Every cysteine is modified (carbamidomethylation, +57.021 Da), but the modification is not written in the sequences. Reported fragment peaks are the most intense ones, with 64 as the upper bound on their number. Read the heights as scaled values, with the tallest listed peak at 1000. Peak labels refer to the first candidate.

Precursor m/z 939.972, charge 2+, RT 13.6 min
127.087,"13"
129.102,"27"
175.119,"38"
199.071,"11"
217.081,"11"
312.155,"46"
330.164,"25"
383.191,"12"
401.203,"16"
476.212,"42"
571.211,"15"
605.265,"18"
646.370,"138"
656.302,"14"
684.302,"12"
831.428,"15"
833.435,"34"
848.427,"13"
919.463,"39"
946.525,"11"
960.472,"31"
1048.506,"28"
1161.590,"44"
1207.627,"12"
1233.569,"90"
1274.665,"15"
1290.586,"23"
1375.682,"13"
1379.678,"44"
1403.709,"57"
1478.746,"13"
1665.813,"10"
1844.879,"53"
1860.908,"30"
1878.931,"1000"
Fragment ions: 833.435 (y8+), 946.525 (y9+), 1207.627 (y11+), 1379.678 (y13+), 1478.746 (y14+), 217.081 (b2+), 330.164 (b3+), 401.203 (b4+), 129.102 (y1-H2O+), 199.071 (b2-H2O+), 312.155 (b3-H2O+), 383.191 (b4-H2O+), 1878.931 (prec+)
Plausible peptides:
1. ESLAVGDFNLGSNVSLEK (0.90)
PTMs: none; Elemental formula: C81H131N21O30; Theoretical neutral mass: 1877.9371 Da; Bond coverage: 7 of 17

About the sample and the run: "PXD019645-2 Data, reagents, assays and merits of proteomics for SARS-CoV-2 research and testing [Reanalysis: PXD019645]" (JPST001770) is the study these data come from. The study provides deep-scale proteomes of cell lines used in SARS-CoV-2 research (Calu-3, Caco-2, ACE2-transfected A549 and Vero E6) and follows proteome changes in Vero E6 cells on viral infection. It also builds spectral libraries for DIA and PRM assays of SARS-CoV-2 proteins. Enzymatic digestion was performed using trypsin. Spectra from Orbitrap Fusion Lumos.